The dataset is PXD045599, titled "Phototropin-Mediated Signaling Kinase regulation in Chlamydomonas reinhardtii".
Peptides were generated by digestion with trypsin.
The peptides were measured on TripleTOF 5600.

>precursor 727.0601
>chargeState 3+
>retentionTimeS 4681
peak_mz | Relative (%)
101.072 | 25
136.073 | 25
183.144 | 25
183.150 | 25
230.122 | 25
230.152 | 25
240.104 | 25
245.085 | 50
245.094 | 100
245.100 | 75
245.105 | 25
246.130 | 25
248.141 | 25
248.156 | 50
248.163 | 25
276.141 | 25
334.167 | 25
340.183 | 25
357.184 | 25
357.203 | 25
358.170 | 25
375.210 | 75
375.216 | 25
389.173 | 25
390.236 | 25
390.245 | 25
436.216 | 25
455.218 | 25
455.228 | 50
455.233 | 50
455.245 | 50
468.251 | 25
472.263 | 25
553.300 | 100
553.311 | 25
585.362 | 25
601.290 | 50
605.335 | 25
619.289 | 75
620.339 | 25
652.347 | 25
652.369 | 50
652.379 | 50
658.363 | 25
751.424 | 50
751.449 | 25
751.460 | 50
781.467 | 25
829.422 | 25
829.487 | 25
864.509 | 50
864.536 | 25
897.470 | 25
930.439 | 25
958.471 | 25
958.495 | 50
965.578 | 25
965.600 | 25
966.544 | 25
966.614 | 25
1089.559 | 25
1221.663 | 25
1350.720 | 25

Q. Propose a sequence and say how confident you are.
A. QFVPM[Oxidation]PIEQQTIVVYAATK, probability 0.99

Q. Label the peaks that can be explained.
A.
101.072 → a1
136.073 → immonium Y
230.152 → y2-H2O
248.141 → a2
248.163 → y2
358.170 → b3-NH3
390.236 → y4
455.228 → b4-NH3
455.233 → int(PM[Oxidation]PI)
472.263 → b4
553.300 → y5
601.290 → b5-H2O
619.289 → b5
652.347 → b6-CH4SO
652.369 → y6
751.424 → y7
829.422 → b7
864.509 → y8
958.471 → b8
965.578 → y9
1221.663 → y11
1350.720 → y12

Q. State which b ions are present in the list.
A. b4, b5, b7 and b8.

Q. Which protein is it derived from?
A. ATP synthase subunit alpha (atpA, Q96550), residues 495 to 513.

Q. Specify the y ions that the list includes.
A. y2, y4, y5, y6, y7, y8, y9, y11 and y12.